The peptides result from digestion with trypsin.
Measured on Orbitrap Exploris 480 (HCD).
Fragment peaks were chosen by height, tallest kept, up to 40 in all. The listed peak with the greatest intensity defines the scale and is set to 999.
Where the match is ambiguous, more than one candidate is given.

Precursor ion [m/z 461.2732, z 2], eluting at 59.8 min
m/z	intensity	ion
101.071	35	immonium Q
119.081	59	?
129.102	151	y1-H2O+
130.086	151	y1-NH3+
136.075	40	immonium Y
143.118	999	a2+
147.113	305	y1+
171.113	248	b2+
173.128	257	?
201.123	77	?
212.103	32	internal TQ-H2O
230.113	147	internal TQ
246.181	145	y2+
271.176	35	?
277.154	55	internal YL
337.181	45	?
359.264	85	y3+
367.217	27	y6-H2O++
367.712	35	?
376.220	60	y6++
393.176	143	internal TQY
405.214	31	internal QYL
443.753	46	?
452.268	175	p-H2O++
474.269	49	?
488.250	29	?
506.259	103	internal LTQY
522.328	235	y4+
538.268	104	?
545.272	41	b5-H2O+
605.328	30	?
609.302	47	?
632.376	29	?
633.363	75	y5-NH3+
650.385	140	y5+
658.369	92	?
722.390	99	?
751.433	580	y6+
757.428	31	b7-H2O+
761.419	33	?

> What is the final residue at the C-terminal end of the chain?
Lysine, K.

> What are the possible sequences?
{"GLTQYLVK": "99%"}

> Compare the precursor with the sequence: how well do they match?
Using the theoretical m/z of 461.2738, one obtains an error of -1.4 ppm.

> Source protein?
Pyruvate synthase (HMPREF2531_00456, A0A139LU53, Bacteroides intestinalis), residues 955 to 962; it is shared, with other genes numbering 2.

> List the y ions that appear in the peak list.
y1, y2, y3, y4, y5 and y6.

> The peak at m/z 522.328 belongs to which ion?
Ion: y4+. m/z: 522.328. Corresponds to the last 4 residues (YLVK), charge 1+.